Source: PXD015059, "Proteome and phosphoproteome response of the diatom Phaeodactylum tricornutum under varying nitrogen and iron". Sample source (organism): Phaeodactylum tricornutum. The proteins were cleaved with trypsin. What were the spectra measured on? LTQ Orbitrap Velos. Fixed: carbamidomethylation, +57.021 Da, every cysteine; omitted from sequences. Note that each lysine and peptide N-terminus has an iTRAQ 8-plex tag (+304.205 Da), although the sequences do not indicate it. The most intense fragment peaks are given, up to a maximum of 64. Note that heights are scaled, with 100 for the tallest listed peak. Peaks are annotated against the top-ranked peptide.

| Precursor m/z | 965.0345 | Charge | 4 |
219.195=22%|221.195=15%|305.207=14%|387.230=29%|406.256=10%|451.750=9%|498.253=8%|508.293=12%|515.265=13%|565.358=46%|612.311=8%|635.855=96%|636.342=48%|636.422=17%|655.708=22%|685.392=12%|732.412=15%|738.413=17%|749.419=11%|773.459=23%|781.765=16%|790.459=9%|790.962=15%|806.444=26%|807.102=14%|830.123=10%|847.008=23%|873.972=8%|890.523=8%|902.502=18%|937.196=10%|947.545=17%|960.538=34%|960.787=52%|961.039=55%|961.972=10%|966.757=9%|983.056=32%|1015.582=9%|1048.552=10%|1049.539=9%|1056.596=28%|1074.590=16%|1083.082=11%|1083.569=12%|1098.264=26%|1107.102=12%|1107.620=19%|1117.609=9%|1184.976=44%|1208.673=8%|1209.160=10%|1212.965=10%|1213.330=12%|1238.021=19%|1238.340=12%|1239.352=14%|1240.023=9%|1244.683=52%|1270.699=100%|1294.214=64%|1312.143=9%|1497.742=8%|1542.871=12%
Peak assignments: 387.230 (y5^2), 406.256 (b1), 451.750 (y6^2), 498.253 (internal-PSAIE), 508.293 (y7^2), 565.358 (y3), 635.855 (y10^2), 685.392 (y11^2), 732.412 (b9-NH3^2), 749.419 (y13^2), 773.459 (y5), 790.459 (b10^2), 790.962 (b10^2 13C), 847.008 (b11^2), 890.523 (b12^2), 902.502 (y6), 937.196 (y22^3), 947.545 (b13^2), 960.538 (parent-H2O^4), 960.787 (parent-NH3^4), 961.039 (parent-NH3^4 13C), 983.056 (b14^2), 1015.582 (y7), 1048.552 (b8), 1056.596 (b15^2), 1074.590 (b26^3), 1083.082 (y19^2), 1098.264 (b27^3), 1107.102 (b16^2), 1117.609 (y28^3), 1209.160 (b18^2), 1244.683 (b19^2), 1270.699 (y10), 1294.214 (b20^2)
Candidates, best first: {"TTGLQAGDKVLSNAFTFGAVPSAIEHAGGK": 0.99}
Modified residues: only the fixed ones
Chemical formula: C151[13C]21H278N45[15N]3O51
Calculated mass: 3856.1251 Da
Error: -4.2 ppm
Explained intensity: 66%
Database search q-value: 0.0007
Protein's organism: Phaeodactylum tricornutum
Observed mass: 3856.109 Da